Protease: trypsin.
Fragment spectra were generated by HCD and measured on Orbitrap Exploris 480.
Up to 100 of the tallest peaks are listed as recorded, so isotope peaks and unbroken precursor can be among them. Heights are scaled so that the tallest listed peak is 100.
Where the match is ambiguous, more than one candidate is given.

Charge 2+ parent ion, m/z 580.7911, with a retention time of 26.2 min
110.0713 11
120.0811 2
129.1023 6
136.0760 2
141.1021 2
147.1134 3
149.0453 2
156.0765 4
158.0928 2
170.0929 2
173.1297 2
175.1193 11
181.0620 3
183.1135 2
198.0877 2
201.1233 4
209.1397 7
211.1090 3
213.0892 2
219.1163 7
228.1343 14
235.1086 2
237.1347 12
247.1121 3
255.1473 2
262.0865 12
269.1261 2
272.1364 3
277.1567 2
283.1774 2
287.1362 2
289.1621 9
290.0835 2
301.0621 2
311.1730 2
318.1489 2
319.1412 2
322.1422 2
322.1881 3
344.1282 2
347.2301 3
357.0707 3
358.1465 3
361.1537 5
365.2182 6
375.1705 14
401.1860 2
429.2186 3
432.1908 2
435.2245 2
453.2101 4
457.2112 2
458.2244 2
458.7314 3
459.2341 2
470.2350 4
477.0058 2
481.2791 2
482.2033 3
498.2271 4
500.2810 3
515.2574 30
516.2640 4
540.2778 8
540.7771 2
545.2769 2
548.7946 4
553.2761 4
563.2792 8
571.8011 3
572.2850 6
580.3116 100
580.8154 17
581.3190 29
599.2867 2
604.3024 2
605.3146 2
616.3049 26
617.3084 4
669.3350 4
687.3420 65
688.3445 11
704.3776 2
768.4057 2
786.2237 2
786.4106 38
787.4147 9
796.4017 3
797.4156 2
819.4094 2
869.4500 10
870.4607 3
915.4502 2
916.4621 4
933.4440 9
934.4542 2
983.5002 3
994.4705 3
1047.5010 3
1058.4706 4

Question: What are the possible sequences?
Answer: INM(+15.99)VATPENR [secure]

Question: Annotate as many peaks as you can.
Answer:
y6: 687.34
y7: 786.41
y4: 515.26
y5: 616.30
b2: 228.13
b3: 375.17
internal NM(+15.99): 262.09
y1: 175.12
y6 M+1: 688.34
y8-64: 869.45
y8: 933.44
y2: 289.16
y7 M+1: 787.41
internal M(+15.99)V-28: 219.12
internal NM(+15.99)V: 361.15
y4-17: 498.23
y5 M+1: 617.31
y6-18: 669.34
precursor-64(2+): 548.79
y4 M+1: 516.26
b2-17: 211.11
internal M(+15.99)V: 247.11
y9: 1047.50
y8-64 M+1: 870.46
b3-17: 358.15
y2-17: 272.14
y7-18: 768.41
internal NM(+15.99)VA: 432.19
internal M(+15.99)VA: 318.15
y8-18(2+): 458.22
y1-17: 158.09
y8 M+1: 934.45
b3-64: 311.17
b4-17: 457.21
b5: 545.28
b5-64: 481.28

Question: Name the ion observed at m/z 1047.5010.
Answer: Ion y9 is the peak at m/z 1047.5010: the last 9 residues (NMVATPENR), charge 1+.